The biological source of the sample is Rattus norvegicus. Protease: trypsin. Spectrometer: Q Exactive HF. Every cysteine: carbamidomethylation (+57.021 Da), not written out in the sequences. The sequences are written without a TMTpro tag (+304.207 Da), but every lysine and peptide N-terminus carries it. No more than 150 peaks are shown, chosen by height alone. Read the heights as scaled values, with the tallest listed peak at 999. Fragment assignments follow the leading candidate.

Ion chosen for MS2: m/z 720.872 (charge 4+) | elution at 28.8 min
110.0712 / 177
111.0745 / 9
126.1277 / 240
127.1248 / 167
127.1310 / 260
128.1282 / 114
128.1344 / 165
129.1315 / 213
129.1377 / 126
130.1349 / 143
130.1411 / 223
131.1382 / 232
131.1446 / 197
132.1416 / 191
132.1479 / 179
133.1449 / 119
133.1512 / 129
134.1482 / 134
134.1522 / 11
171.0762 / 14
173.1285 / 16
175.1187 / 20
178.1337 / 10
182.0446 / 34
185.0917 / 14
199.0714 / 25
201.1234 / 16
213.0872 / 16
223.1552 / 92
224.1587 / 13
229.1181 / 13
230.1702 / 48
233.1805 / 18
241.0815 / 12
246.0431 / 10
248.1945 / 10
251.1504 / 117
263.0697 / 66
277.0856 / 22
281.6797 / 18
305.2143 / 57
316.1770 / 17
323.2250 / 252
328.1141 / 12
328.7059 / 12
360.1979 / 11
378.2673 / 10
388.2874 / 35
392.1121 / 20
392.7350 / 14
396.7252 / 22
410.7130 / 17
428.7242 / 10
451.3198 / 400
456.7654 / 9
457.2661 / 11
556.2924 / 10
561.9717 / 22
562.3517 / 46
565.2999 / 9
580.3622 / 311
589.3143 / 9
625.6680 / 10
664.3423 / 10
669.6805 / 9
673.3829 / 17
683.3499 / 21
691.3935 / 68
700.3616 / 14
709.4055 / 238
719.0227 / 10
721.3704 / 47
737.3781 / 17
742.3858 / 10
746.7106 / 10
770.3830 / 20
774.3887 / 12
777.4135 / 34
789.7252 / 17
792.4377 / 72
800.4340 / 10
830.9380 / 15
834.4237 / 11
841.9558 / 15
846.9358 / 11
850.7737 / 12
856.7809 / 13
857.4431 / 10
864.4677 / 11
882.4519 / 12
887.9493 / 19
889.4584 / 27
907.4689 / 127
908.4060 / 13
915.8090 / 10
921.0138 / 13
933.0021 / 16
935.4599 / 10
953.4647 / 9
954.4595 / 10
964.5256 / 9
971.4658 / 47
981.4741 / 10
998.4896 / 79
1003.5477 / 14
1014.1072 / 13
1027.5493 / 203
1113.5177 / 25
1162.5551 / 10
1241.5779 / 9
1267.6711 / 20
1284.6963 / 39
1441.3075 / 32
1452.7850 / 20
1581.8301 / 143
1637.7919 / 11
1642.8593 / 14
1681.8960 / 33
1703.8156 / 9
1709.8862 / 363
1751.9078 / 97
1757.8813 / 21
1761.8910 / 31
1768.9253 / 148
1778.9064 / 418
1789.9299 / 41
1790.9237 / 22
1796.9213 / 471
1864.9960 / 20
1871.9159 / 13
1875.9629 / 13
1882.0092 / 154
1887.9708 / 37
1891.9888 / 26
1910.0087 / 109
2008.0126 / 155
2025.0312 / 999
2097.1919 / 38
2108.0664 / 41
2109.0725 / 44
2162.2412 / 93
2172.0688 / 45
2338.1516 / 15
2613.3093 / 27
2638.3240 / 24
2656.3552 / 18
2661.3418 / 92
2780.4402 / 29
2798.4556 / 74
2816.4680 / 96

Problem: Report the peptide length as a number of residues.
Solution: The peptide is 19 residues long.

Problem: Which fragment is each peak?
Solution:
imm H	110.0712
imm H isotope	111.0745
tag reporter	126.1277
tag reporter	127.1248
tag reporter	127.1310
tag reporter	128.1282
tag reporter	128.1344
tag reporter	129.1315
tag reporter	129.1377
tag reporter	130.1349
tag reporter	130.1411
tag reporter	131.1382
tag reporter	131.1446
tag reporter	132.1416
tag reporter	132.1479
tag reporter	133.1449
tag reporter	133.1512
tag reporter	134.1482
tag reporter	134.1522
int(SL-CO)	173.1285
int(SL)	201.1234
int(LD)	229.1181
int(DM[Oxidation])	263.0697
int(M[Oxidation]E)	277.0856
y2-H2O++	281.6797
intact tag	305.2143
b3++	328.7059
int(DM[Oxidation]E)	392.1121
b4++	392.7350
y4-CH4SO++	396.7252
y4++	428.7242
y1	451.3198
b5++	456.7654
b7-NH3++	556.2924
y2-H2O	562.3517
y2	580.3622
y3-H2O	691.3935
y3	709.4055
y4-CH4SO	792.4377
b12-NH3++	846.9358
y5-CH4SO	907.4689
y5-H2O	953.4647
y5-H2O isotope	954.4595
y5	971.4658
b6	1027.5493
b8-NH3	1267.6711
b8	1284.6963
b10	1452.7850
b11	1581.8301
a12	1681.8960
b12	1709.8862
a13	1768.9253
b13-H2O	1778.9064
y13-CH4SO	1789.9299
y13-CH4SO isotope	1790.9237
b13	1796.9213
a14	1882.0092
b14-H2O	1891.9888
b14	1910.0087
b15-NH3	2008.0126
b15	2025.0312
b16-CH4SO	2108.0664
b16-CH4SO isotope	2109.0725
b16	2172.0688

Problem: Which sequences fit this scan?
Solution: HLTQQDTRPAEQSLDM[Oxidation]EEK (99%)

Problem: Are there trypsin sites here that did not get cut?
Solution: No missed cleavages.